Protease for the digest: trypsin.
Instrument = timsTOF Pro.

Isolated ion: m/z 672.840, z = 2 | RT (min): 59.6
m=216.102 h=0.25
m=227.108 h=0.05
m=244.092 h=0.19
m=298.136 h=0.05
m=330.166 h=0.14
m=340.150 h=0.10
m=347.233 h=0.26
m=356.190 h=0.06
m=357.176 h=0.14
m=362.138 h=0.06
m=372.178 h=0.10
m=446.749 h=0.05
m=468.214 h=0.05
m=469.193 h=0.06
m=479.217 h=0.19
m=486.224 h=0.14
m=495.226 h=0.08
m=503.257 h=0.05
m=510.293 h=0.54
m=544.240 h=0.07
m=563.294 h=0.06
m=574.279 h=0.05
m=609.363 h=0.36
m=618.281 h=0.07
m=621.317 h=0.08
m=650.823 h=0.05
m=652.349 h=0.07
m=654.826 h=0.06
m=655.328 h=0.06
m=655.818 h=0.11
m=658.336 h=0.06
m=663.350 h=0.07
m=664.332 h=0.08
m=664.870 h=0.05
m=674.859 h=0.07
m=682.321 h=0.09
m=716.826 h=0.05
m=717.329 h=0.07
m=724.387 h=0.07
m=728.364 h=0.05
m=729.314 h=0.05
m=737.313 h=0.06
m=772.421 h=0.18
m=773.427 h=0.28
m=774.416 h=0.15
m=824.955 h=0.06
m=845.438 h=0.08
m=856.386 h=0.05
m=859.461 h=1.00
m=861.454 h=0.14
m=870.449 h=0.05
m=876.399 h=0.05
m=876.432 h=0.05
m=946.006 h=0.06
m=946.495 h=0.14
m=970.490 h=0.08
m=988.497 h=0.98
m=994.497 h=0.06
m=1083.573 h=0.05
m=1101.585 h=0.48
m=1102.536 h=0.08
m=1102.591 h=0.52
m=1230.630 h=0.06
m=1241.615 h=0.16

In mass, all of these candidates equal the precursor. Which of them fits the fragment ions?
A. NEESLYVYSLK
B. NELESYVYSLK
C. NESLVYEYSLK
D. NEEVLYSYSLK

It is B, NELESYVYSLK.

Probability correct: 0.99
Ions assigned:
mz,ion
216.102,a2
244.092,b2
330.166,internal LES
340.150,b3-NH3
347.233,y3
357.176,b3
372.178,internal ELE
468.214,b4-H2O
469.193,b4-NH3
479.217,internal ESYV
486.224,b4
510.293,y4
609.363,y5
664.332,precursor-NH3++
772.421,y6
859.461,y7
970.490,y8-H2O
988.497,y8
1083.573,y9-H2O
1101.585,y9
1102.591,y9 13C
1230.630,y10